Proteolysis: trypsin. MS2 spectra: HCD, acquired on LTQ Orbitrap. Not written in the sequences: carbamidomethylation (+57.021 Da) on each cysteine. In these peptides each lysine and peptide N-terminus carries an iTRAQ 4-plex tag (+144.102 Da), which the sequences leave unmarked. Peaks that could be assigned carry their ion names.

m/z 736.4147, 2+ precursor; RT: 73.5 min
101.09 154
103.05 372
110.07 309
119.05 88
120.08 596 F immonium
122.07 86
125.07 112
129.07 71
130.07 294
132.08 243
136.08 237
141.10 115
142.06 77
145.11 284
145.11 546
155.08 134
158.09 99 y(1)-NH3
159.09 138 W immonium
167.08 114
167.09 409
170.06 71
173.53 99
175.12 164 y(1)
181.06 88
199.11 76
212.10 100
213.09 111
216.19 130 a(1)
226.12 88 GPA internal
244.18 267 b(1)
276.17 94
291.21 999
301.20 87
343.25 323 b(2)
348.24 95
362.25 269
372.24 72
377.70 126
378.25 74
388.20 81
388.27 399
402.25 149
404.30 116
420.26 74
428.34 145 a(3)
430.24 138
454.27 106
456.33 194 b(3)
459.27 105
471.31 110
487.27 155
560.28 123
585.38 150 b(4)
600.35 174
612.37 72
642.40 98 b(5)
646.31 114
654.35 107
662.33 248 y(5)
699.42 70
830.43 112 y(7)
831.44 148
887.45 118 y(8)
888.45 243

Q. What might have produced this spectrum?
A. VVLEGPAPWGFR
Confidence: 99%
Not ruled out: -